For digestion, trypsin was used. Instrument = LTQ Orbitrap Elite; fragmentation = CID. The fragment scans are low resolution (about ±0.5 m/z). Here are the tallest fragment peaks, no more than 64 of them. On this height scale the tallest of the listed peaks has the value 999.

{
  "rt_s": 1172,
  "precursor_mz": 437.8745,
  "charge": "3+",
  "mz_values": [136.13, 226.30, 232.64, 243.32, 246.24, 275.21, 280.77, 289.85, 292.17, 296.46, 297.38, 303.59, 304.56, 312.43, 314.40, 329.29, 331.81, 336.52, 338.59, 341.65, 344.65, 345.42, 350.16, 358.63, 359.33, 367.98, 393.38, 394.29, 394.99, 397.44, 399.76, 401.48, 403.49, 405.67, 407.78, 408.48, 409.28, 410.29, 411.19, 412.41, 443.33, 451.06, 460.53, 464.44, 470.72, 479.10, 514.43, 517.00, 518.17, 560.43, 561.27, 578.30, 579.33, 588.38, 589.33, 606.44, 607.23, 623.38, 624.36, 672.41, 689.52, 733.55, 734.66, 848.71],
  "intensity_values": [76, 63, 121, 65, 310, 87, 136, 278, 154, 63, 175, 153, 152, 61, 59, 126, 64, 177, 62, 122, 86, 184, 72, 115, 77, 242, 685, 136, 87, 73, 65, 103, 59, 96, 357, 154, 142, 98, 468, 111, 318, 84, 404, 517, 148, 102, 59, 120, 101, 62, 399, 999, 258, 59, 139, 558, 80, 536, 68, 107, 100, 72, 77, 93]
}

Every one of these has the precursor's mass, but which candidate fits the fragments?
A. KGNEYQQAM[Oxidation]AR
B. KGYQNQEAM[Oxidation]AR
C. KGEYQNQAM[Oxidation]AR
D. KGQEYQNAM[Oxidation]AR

Answer: D
b and y ions matched: 7 for A, 8 for B, 9 for C and 14 for D.

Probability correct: 99%
Peak identities:
  136.13 imm(Y)
  246.24 y2
  289.85 y5 2+
  314.40 b3
  367.98 b6 2+
  393.38 y3
  394.29 y3 M+1
  443.33 b4
  460.53 b8 2+
  464.44 y4
  578.30 y5
  579.33 y5 M+1
  588.38 b5-H2O
  606.44 b5